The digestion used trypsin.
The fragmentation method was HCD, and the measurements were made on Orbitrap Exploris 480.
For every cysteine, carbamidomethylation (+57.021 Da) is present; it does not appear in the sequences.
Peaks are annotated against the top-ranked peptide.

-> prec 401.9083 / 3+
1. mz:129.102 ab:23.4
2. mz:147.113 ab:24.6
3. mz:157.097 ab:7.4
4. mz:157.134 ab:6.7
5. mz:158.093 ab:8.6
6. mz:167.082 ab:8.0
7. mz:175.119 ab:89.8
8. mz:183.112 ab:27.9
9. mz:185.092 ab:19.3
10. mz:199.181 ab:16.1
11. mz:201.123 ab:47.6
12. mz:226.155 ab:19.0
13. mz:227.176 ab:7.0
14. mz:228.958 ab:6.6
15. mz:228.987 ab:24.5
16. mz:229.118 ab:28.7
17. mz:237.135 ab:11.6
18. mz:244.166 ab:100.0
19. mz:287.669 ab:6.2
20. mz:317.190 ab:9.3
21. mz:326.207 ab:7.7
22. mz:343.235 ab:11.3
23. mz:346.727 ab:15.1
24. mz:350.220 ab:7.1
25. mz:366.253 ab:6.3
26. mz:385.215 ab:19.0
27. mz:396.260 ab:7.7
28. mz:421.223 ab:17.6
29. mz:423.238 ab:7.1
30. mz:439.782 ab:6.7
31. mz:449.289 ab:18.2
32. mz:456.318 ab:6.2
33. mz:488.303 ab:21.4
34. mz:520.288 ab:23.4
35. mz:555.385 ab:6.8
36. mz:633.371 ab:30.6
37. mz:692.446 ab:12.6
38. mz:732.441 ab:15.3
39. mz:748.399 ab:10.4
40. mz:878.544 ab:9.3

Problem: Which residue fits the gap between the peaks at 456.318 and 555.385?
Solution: Measured gap 99.067 versus residue mass 99.068: a match to valine (V).

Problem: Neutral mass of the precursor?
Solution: 1202.703 Da, which is the difference m/z − 1.00728 multiplied by 3.

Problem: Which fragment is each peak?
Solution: 147.113 is y1, 244.166 is y2, 343.235 is y3, 456.318 is y4, 555.385 is y5, 692.446 is y6, 346.727 is y6^2+, 396.260 is y7^2+, 878.544 is y8, 439.782 is y8^2+, 488.303 is y9^2+, 229.118 is b2, 748.399 is b7, 129.102 is y1-H2O, 226.155 is y2-H2O, 326.207 is y3-NH3, 201.123 is a2, 157.097 is internal-PS-CO, 167.082 is internal-PS-H2O, 185.092 is internal-PS, 237.135 is internal-VH, 350.220 is internal-HVL, 421.223 is internal-PSVH, 423.238 is internal-SVHV, 449.289 is internal-VHVL, 520.288 is internal-PSVHV, 633.371 is internal-PSVHVL

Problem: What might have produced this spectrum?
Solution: IDPSVHVLVPK
Confidence: 99%

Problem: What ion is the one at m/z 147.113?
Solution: Peak m/z 147.113 -> y1: the last residue (K), charge 1+.

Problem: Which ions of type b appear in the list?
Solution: b2 and b7.